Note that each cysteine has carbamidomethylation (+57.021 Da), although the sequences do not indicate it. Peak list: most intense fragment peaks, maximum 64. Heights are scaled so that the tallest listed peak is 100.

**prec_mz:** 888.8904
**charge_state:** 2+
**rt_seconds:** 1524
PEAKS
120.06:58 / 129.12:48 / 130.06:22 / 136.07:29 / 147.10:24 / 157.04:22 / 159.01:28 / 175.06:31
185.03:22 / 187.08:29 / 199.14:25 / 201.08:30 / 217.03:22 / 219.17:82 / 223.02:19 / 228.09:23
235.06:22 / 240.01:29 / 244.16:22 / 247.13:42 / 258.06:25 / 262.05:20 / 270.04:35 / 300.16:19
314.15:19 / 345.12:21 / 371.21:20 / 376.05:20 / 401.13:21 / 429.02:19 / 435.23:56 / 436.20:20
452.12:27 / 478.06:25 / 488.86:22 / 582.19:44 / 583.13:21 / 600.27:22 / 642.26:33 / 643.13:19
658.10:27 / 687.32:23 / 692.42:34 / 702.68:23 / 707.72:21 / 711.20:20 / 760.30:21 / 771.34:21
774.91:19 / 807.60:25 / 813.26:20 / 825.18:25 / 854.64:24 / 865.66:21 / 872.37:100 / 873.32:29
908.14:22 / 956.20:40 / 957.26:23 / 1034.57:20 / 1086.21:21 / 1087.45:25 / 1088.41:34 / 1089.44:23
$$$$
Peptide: FVEQGEMMNEFPYR
Match confidence: 0.99
Not ruled out: nothing close
Formula: C79H113N19O24S2
Intensity explained: 26%
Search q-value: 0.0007
From protein: histone acetyltransferase (nej, M9MS40)
Residues: 2006-2019
Protein's organism: Drosophila melanogaster
Neutral mass: 1775.766 Da
Order not fixed by the main ion series: F1-V2, Q4-E6, M8-N9, P12-Y13
Peak annotations:
imm Y	136.07
y1-H2O+	157.04
y1+	175.06
a2+	219.17
b2+	247.13
b3+	376.05
y3+	435.23
y3+ isotope	436.20
y4+	582.19
y4+ isotope	583.13
y5+	711.20
y7+	956.20
y7+ isotope	957.26
y8+	1087.45

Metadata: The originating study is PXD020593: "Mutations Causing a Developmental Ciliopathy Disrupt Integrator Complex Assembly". Species listed for the study: Drosophila melanogaster and Homo sapiens. The study identifies INTS13 germline variants in families with an oral-facial-digital ciliopathy and tests how they affect Integrator complex assembly. These runs are affinity pull-downs from nuclear extracts of S2 cells expressing tagged wild-type INTS13, the two patient-derived INTS13 variants, or INTS15, compared with control pull-downs, to identify co-purifying Integrator subunits. Recorded for this sample: strain: S2. Enzymatic digestion was performed using trypsin. Mass spectrometer used: Orbitrap Fusion. Fragment tolerance: 0.5 m/z.